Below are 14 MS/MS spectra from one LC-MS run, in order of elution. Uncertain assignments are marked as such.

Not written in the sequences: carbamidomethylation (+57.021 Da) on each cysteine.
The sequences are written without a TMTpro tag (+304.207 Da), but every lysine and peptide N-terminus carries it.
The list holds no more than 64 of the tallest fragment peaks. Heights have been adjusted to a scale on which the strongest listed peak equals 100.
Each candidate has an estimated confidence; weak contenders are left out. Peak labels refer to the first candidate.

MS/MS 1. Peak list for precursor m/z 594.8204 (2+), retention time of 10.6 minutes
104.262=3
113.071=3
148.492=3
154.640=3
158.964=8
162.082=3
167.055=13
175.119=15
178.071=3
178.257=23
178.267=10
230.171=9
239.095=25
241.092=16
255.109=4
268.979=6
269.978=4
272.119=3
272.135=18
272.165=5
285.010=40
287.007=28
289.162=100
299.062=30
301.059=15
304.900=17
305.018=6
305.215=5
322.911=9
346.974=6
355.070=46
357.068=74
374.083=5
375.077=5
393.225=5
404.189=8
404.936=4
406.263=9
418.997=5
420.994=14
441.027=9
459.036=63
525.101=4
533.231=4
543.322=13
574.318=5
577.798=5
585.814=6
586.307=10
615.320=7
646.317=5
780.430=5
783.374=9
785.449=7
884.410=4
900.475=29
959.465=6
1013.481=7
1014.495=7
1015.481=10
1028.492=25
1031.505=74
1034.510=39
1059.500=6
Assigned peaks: none
Top candidate: none found

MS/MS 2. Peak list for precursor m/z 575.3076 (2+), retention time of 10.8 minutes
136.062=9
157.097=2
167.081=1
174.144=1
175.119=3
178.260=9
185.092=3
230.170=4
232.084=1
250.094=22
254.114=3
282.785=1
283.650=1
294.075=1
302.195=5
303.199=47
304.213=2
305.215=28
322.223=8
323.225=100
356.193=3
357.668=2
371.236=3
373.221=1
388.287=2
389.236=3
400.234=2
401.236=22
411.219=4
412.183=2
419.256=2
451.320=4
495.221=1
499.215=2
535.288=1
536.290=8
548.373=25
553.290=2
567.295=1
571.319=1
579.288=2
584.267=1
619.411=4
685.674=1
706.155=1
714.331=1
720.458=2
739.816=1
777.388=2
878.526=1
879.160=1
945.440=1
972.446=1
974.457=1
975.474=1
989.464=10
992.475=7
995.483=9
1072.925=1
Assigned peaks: 305.215 whole tag, 356.193 y3-NH3, 175.119 y1, 777.388 b4, 579.288 b2, 357.668 y6-NH3++, 419.256 b1, 373.221 y3, 571.319 y5
Top candidate: NCPTPTR [weak, 50%]; else another sequence or form [weak, 50%]

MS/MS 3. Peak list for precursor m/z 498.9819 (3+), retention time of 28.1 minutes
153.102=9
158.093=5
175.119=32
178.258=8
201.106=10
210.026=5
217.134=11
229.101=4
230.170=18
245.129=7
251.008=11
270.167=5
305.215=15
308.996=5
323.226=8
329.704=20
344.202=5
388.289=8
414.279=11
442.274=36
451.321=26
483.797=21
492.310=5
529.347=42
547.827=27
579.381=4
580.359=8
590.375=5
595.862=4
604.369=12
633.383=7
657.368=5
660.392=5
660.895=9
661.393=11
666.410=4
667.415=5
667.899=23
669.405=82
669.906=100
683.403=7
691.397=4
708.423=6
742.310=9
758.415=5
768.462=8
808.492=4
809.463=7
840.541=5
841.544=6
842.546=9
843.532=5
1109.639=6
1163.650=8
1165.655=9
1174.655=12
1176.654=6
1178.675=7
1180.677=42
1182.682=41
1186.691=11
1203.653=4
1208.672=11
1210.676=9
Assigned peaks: 529.347 y4, 175.119 y1, 547.827 b4++, 483.797 b3++, 305.215 whole tag, 604.369 b5++, 758.415 y6, 158.093 y1-NH3, 595.862 b5-NH3++
Top candidate: KNDQLLR [moderate, 80%]; else another sequence or form [very weak, 20%]

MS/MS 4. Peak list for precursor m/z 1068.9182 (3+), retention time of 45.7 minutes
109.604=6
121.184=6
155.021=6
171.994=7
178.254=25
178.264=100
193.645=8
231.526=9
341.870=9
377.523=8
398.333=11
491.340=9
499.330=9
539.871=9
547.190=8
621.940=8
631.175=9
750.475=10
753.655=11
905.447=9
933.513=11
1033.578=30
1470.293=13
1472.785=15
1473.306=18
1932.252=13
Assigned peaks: none
Top candidate: none found

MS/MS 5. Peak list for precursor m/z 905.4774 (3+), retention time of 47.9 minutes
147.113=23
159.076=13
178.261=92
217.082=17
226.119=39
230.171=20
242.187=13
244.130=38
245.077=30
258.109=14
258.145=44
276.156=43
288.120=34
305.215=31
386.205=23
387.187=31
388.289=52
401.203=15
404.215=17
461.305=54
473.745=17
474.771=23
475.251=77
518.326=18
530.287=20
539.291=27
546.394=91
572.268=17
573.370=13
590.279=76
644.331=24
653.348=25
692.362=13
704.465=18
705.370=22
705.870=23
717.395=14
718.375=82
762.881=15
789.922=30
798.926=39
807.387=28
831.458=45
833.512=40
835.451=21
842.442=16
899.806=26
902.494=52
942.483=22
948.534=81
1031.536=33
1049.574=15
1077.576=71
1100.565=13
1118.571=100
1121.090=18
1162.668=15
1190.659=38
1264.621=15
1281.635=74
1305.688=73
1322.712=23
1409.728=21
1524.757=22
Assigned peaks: none
Top candidate: unknown

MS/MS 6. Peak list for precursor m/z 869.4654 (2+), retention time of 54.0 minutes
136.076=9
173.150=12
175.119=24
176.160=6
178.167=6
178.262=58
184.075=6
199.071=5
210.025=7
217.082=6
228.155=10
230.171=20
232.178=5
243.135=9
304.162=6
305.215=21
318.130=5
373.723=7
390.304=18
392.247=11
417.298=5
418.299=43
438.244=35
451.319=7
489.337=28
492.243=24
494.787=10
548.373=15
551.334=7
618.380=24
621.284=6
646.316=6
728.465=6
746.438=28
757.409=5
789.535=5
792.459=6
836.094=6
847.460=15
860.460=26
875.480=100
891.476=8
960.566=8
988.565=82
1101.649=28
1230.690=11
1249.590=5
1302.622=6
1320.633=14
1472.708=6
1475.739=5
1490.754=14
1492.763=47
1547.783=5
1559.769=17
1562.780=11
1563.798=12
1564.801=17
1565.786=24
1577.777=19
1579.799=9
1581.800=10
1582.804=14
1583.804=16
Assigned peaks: 1492.763 b10, 418.299 b1, 489.337 b2, 860.460 prec-H2O++, 618.380 b3, 175.119 y1, 305.215 whole tag, 390.304 a1, 1564.801 b11 M+1, 1320.633 y11, 1563.798 b11, 1302.622 y11-H2O, 1475.739 b10-NH3, 1249.590 y10
Top candidate: IAELNRQSM(ox)EAR [very weak, 30%]; else another sequence or form [moderate, 70%]

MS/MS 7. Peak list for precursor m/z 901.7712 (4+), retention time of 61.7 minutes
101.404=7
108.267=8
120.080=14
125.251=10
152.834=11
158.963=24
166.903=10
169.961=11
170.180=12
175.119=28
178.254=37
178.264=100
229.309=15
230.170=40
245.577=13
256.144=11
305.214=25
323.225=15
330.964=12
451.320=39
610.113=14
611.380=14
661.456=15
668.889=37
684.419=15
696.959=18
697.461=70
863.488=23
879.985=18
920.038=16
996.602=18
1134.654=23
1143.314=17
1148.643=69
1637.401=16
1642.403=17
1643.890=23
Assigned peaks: 697.461 y7++, 451.320 y1, 668.889 b6++, 305.214 whole tag, 863.488 b9++, 1134.654 y14++, 996.602 y12++, 920.038 b10++, 611.380 b5++, 120.080 Imm-F
Top candidate: NLKQEDFELLCPDGTRKPVK [strong, 90%]
Chemical formula: C136[13C]28H271N33[15N]8O45S | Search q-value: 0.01

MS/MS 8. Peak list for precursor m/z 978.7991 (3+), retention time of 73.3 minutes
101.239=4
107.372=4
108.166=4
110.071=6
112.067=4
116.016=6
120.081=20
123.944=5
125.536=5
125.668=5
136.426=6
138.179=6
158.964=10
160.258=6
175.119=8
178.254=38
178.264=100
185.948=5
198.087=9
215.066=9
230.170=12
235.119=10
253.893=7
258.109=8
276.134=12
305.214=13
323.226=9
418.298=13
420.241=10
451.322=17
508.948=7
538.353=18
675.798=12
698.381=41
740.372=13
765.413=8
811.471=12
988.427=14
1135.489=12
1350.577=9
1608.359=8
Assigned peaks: none
Top candidate: no reliable match

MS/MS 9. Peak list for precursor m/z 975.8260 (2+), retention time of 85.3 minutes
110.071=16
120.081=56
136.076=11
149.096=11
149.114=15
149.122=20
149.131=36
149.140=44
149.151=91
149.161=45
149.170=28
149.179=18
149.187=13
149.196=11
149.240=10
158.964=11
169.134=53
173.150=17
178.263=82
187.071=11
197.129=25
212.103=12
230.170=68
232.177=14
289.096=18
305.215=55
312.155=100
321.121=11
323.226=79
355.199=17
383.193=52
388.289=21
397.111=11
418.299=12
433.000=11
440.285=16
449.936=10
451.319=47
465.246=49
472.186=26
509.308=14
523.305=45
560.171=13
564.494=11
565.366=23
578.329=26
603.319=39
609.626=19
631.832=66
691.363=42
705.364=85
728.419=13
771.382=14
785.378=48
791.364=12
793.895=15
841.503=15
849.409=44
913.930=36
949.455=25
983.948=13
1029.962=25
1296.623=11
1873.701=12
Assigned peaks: none
Top candidate: no confident match

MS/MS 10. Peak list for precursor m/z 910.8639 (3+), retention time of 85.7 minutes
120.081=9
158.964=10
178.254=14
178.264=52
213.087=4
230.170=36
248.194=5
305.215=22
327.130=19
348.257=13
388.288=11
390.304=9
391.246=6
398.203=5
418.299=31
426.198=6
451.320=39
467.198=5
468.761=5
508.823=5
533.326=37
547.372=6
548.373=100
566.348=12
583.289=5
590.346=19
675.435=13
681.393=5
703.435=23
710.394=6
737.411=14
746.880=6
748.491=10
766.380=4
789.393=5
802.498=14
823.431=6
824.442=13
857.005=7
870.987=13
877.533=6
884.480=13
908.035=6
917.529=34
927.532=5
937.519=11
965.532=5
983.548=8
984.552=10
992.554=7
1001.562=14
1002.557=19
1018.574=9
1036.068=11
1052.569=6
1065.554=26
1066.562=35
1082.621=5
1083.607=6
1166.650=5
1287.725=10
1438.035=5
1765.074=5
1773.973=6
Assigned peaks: none
Top candidate: no reliable match
Seems to contain ions of: GM(ox)SLNLEPDNVGVVVFGNDK/3 at m/z 910.16, with 451.320 y1, 566.348 y2, 737.411 y4, 823.431 b5, 884.480 y5, 983.548 y6, 1065.554 b7, 1082.621 y7

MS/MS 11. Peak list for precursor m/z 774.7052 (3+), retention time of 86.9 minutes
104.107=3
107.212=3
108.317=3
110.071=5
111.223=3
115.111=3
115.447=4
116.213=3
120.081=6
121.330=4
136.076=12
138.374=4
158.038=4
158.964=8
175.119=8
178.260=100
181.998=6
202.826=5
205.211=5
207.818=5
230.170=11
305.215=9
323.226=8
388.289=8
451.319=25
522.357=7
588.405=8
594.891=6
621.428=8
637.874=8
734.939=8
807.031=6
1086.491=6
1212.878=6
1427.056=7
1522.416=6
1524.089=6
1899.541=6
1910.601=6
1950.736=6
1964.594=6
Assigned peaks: none
Top candidate: unassigned

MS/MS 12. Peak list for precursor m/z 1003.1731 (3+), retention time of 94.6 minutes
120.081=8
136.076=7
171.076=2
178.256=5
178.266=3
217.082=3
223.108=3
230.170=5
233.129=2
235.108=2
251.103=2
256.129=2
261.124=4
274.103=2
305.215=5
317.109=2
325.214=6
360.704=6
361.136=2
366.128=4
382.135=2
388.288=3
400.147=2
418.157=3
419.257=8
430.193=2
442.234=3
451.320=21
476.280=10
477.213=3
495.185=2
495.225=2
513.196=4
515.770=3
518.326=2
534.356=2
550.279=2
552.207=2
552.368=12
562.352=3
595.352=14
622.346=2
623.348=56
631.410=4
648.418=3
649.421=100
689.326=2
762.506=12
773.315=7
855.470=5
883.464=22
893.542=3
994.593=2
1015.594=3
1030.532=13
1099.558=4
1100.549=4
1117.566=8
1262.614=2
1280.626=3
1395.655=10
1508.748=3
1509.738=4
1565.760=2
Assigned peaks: none
Top candidate: no peptide assigned
Seems to contain ions of: NGFPYFSYDLGSGDTSTMIPTK/3 at m/z 1002.84, with 451.320 y1, 476.280 b2, 552.368 y2, 623.348 b3, 649.421 y3, 762.506 y4, 883.464 b5, 893.542 y5, 994.593 y6, 1030.532 b6, 1117.566 b7, 1280.626 b8, 1395.655 b9, 1508.748 b10, 1565.760 b11

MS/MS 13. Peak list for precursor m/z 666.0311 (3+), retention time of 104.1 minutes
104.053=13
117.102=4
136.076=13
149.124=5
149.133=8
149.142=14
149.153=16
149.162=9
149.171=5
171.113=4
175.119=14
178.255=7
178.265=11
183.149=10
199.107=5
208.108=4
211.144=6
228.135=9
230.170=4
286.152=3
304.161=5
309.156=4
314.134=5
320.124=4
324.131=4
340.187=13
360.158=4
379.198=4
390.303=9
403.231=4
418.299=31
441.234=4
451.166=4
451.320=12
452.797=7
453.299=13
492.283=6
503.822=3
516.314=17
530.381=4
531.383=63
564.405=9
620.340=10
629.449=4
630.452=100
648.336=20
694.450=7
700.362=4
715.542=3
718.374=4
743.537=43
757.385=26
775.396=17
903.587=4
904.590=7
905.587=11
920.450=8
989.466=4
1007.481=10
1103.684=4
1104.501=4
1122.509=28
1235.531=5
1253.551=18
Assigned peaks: none
Top candidate: no reliable match

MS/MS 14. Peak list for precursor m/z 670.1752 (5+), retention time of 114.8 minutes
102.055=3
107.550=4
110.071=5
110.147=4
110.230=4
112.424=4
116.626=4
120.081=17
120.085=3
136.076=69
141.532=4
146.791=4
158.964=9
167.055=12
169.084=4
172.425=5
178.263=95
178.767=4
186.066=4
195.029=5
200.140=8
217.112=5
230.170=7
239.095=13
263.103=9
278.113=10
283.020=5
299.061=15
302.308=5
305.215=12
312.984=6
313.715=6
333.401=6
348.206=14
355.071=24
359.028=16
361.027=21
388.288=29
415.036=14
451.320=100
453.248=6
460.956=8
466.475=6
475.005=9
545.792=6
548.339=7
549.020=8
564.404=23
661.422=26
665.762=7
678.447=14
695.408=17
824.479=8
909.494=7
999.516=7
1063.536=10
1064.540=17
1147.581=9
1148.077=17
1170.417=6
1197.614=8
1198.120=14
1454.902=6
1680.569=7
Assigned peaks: none
Top candidate: unidentified

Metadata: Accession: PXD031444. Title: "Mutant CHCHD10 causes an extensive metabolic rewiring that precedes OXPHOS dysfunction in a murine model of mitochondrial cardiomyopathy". Sampled organism(s): Mus musculus. Digest: trypsin. The measurements used Orbitrap Fusion Lumos as the mass spectrometer and HCD for fragmentation.